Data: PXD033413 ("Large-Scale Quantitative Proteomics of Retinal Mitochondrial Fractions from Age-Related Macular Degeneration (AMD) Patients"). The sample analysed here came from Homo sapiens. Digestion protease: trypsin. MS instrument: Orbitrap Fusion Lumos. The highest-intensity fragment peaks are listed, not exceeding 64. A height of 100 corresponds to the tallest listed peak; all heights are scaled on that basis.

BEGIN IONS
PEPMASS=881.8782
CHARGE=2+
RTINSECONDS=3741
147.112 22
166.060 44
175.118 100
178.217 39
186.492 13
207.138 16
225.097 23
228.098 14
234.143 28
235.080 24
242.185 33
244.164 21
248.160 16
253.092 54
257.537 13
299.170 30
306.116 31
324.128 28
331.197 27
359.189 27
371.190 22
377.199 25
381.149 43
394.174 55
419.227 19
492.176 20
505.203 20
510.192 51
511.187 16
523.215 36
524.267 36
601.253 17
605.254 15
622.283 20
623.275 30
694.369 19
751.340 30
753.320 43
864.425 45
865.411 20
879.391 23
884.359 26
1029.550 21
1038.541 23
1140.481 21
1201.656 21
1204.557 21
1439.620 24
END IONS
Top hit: (+27.99)-HSAGELQQMMVEC(+57.02)SK
Confidence: 80%
Other possibilities: HS(+27.99)AGELQQMMVEC(+57.02)SK (prob. 5%)
These differ only in where the modification sits.
From protein: Carnitine O-palmitoyltransferase 2, mitochondrial (CPT2, P23786)
Species: Homo sapiens
Observed mass: 1761.742 Da
Peaks accounted for (first sequence):
| m/z | ion |
|---|---|
| 147.112 | y1 |
| 166.060 | b1 |
| 225.097 | a2 |
| 234.143 | y2 |
| 235.080 | b2-H2O |
| 253.092 | b2 |
| 306.116 | b3-H2O |
| 324.128 | b3 |
| 371.190 | internal-ELQ |
| 381.149 | b4 |
| 394.174 | y3 |
| 492.176 | b5-H2O |
| 505.203 | y4-H2O |
| 510.192 | b5 |
| 523.215 | y4 |
| 605.254 | y5-NH3 |
| 622.283 | y5 |
| 623.275 | b6 |
| 751.340 | b7 |
| 753.320 | y6 |
| 879.391 | b8 |
| 884.359 | y7 |
| 1140.481 | y9 |
| 1439.620 | y12 |